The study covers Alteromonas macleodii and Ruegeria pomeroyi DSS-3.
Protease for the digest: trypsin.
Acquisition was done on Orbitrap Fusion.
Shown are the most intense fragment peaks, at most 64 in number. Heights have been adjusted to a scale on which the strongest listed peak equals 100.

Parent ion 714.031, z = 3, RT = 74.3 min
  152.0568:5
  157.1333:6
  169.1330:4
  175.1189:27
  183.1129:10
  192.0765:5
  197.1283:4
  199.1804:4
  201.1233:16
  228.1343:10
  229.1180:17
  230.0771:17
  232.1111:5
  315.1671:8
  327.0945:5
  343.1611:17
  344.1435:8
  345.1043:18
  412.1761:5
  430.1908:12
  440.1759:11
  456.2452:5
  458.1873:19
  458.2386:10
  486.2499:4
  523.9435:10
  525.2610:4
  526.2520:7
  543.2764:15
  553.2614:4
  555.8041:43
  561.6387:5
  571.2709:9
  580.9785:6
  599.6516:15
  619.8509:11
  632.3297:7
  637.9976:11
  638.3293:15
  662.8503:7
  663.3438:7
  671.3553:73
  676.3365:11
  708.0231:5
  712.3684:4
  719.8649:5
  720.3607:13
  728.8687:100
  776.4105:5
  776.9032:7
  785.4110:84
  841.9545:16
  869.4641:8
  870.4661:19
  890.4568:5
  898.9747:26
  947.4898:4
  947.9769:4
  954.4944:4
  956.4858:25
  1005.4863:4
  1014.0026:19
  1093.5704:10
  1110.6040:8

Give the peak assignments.
175.12,y1 +R
458.24,y4 +PGE
1110.60,y10
555.80,y10^2
619.85,y11^2 +K
671.36,y12^2 +C
728.87,y13^2 +D
785.41,y14^2 +I
841.95,y15^2 +L
870.47,y16^2 +G
898.97,y17^2 +G
599.65,y17^3
956.49,y18^2 +D
638.00,y18^3
1014.00,y19^2 +D
676.34,y19^3
229.12,b2 +LD
344.14,b3 +D
458.19,b5 +GG
571.27,b6 +L
720.36,b14^2
890.46,b17^2 +SRP
1093.57,y10-NH3
719.86,y13-H2O^2
776.41,y14-H2O^2
776.90,y14-NH3^2
947.49,y18-H2O^2
947.98,y18-NH3^2
1005.49,y19-NH3^2
440.18,b5-H2O
553.26,b6-H2O
201.12,a2
430.19,a5
543.28,a6
708.02,precursor-H2O^3
169.13,int PV-CO
197.13,int PV
228.13,int GGL
230.08,int DGG
232.11,int CK
343.16,int DGGL
345.10,int DDGG
638.33,y18^3 M+1

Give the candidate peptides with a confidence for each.
LDDGGLIDCKPVNVSRPGER
Conf.: confident, 99%